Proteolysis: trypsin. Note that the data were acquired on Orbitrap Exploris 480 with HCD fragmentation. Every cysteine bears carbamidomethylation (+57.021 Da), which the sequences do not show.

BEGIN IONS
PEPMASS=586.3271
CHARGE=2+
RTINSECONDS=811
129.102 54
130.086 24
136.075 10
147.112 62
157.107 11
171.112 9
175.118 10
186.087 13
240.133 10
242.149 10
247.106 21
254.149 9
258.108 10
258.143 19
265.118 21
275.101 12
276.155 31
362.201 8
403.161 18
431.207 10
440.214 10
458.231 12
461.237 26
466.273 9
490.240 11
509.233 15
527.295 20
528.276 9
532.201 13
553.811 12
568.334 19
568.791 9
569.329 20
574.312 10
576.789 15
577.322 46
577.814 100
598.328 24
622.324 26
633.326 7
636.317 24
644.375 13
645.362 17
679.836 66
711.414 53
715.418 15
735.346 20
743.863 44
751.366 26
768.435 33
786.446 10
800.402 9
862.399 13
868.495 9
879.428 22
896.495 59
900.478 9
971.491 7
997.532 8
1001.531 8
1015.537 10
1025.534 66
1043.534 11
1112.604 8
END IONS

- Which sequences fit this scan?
  RQLEALGQEK
Confidence in the match: very high, 99%

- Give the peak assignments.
  577.814: precursor-NH3++, 1025.534: b9+, 147.112: y1+, 896.495: b8+, 129.102: y1-H2O+, 711.414: b6+, 577.322: precursor-H2O++, 768.435: b7+, 276.155: y2+, 461.237: y4+, 598.328: b5+, 130.086: y1-NH3+, 527.295: b4+, 258.143: y2-H2O+, 645.362: y6+, 186.087: internal-GQ, 1015.537: y9+, 258.108: internal-QE, 574.312: y5+, 242.149: internal-QL, 868.495: a8+, 171.112: internal-LG, 997.532: y9-H2O+
Another precursor seems to contribute: EYQELM(+15.99)NTK (2+, m/z 586.27): 362.201: y3+, 622.324: y5+, 751.366: y6+, 879.428: y7+